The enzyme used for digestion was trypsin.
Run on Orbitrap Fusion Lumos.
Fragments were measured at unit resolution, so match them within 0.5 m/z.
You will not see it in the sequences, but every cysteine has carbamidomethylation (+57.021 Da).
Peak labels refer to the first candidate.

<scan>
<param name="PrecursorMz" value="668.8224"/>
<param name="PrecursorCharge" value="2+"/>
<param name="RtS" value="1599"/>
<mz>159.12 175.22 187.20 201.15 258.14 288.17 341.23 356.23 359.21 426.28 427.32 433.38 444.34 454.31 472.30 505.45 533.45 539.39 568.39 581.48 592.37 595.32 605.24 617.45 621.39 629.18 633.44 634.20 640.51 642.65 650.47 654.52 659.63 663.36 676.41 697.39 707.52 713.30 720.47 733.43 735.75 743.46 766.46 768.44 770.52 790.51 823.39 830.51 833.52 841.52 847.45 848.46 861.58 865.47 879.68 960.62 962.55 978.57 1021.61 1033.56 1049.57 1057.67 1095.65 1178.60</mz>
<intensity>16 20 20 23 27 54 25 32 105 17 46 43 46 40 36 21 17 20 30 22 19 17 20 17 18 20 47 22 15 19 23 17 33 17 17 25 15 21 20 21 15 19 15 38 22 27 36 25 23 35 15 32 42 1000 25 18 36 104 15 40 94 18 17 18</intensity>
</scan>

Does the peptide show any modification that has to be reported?
No, none to report.

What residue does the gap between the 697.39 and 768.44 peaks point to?
Taking the difference yields 71.05, in agreement with alanine (A), residue mass 71.04.

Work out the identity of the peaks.
175.22 is y1 | 568.39 is y4 | 697.39 is y5 | 768.44 is y6 | 865.47 is y7 | 433.38 is y7(2+) | 978.57 is y8 | 1049.57 is y9 | 288.17 is b3 | 359.21 is b4 | 472.30 is b5 | 1033.56 is b10 | 848.46 is y7-NH3 | 341.23 is b4-H2O | 454.31 is b5-H2O | 444.34 is a5

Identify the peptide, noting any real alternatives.
TGEALPAETYER [99%]

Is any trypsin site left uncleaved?
No site was missed.

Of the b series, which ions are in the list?
b3, b4, b5 and b10.

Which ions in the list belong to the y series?
y1, y4, y5, y6, y7, y8 and y9.